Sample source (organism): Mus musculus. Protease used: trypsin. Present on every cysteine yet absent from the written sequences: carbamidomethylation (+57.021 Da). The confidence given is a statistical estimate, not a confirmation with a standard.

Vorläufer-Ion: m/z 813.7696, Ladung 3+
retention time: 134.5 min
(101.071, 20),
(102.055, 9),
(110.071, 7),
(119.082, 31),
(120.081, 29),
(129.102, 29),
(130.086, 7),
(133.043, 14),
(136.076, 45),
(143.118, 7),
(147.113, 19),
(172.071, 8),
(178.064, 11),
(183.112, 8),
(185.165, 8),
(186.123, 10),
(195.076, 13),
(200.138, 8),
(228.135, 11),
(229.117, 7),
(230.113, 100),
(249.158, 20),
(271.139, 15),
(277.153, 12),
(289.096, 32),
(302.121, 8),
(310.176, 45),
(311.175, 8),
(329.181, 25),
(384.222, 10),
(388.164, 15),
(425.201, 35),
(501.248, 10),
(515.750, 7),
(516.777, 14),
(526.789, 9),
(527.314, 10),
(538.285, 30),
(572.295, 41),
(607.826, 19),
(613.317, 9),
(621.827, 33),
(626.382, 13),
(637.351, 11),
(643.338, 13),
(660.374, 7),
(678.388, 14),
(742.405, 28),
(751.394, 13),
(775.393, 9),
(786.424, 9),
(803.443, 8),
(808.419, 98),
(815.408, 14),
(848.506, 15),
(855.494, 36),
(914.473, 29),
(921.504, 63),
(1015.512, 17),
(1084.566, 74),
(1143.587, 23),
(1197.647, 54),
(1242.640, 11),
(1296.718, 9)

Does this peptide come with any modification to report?
No modifications to list.

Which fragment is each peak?
y1 +K	147.11
y2 +Y	310.18
y3 +D	425.20
y4 +I	538.29
y5 +V	637.35
y6 +N	751.39
y7 +G	808.42
y8 +L	921.50
y9 +Y	1084.57
y10 +L	1197.65
y11 +V	1296.72
b2 +TQ	230.11
b3 +V	329.18
b6 +GKE	643.34
b7 +V	742.41
b8 +I	855.49
b9 +C	1015.51
b10 +Q	1143.59
b10^2	572.30
b11 +V	1242.64
b11^2	621.83
y1-18	129.10
y1-17	130.09
b3-18	311.18
b11-17^2	613.32
int GN	172.07
int GK	186.12
int QV-28	200.14
int QV	228.14
int EV	229.12
int LY-28	249.16
int GNV	271.14
int LY	277.15
int CQ	289.10
int LGNV	384.22
int CQV	388.16
int VICQ	501.25
Imm-Q	101.07
Imm-E	102.06
Imm-C(cam)	133.04
Imm-Y	136.08

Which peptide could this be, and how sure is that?
TQVGKEVICQVLYLGNVIDYK (confident, 99%)

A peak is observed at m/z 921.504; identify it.
The annotation at m/z 921.504 is y8, which stands for the last 8 residues (LGNVIDYK), charge 1+.